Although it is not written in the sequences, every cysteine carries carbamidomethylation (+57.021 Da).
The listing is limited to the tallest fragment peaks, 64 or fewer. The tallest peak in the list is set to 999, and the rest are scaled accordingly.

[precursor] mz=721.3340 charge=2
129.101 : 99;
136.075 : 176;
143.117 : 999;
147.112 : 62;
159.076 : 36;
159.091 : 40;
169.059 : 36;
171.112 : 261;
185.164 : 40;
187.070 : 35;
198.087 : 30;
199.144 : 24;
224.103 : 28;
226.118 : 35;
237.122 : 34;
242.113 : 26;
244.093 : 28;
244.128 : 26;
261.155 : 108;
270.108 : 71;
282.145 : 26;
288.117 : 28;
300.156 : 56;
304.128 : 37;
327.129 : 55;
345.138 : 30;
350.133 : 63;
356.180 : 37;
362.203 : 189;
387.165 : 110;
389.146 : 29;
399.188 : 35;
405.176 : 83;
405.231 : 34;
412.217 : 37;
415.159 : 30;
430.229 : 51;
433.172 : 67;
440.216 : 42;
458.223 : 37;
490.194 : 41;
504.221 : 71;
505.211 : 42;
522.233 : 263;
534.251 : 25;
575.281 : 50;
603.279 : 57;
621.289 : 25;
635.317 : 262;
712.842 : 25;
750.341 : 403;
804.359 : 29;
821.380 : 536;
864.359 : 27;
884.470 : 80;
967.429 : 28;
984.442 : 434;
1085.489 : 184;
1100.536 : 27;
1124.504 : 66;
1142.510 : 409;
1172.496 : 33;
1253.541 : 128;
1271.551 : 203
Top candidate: GIEGTYADLCTNK (very strong)
Mass error: -1.4 ppm | Explained intensity: 83% | Bonds covered: 11 of 12 | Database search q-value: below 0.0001 | Source protein: Long-chain-fatty-acid--CoA ligase 6 (ACSL6, Q9UKU0) | Species: Homo sapiens
Identified fragments:
147.112 → y1
261.155 → y2
362.203 → y3
522.233 → y4
635.317 → y5
750.341 → y6
821.380 → y7
984.442 → y8
1085.489 → y9
1142.510 → y10
1271.551 → y11
171.112 → b2
300.156 → b3
458.223 → b5
621.289 → b6
129.101 → y1-H2O
244.128 → y2-NH3
504.221 → y4-H2O
505.211 → y4-NH3
804.359 → y7-NH3
1124.504 → y10-H2O
1253.541 → y11-H2O
282.145 → b3-H2O
440.216 → b5-H2O
603.279 → b6-H2O
143.117 → a2
430.229 → a5
159.076 → internal-GT
169.059 → internal-EG-H2O
187.070 → internal-EG
270.108 → internal-EGT-H2O
288.117 → internal-EGT
350.133 → internal-YAD
389.146 → internal-DLC
490.194 → internal-DLCT
136.075 → immonium Y

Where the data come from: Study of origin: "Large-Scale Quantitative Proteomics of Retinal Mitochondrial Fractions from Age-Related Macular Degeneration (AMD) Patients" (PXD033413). The origin of the sample is Homo sapiens. The sample: material: retinal pigment epithelium, organelle-enriched fraction; clinical group: early AMD (Minnesota Grading System stage 2). The proteins were cleaved with trypsin. Measured on Orbitrap Fusion Lumos.